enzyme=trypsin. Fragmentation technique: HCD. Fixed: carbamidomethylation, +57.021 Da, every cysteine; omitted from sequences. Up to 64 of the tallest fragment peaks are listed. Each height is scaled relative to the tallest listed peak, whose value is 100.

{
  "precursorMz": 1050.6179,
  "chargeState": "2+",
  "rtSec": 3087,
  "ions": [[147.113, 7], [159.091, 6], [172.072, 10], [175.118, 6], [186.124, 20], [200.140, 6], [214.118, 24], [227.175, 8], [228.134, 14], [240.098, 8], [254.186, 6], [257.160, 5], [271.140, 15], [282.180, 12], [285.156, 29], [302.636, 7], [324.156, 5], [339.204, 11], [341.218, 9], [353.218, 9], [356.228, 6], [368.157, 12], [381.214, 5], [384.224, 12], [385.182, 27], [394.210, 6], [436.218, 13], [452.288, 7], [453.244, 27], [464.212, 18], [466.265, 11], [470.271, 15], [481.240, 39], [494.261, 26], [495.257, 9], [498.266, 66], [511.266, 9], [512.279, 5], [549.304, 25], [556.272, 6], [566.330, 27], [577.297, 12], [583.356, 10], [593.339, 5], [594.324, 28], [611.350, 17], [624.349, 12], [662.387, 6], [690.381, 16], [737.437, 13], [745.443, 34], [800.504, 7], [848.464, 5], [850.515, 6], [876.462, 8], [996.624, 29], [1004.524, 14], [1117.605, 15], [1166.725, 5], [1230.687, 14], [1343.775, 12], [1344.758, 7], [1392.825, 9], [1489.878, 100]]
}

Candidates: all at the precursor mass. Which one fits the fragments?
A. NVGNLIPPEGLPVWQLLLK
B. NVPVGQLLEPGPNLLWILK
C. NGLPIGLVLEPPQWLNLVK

Answer: A

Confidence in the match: very high, 99%
Explained peaks: 147.113 (y(1)), 159.091 (imm. W), 172.072 (int(GN)), 186.124 (a(2)), 200.140 (int(NL-CO)), 214.118 (b(2)), 227.175 (int(LI)), 228.134 (int(NL)), 271.140 (b(3)), 285.156 (int(GNL)), 324.156 (int(PPE)), 341.218 (int(NLI)), 368.157 (b(4)-NH3), 384.224 (int(VGNL)), 385.182 (b(4)), 470.271 (a(5)), 481.240 (b(5)-NH3), 494.261 (int(PPEGL)), 498.266 (b(5)), 511.266 (int(PVWQ)), 583.356 (a(6)), 593.339 (b(6)-H2O), 594.324 (b(6)-NH3), 611.350 (b(6)), 624.349 (int(PVWQL)), 737.437 (int(PVWQLL)), 745.443 (y(13)²⁺), 800.504 (y(6)), 996.624 (y(8)), 1166.725 (y(10)), 1392.825 (y(12)), 1489.878 (y(13))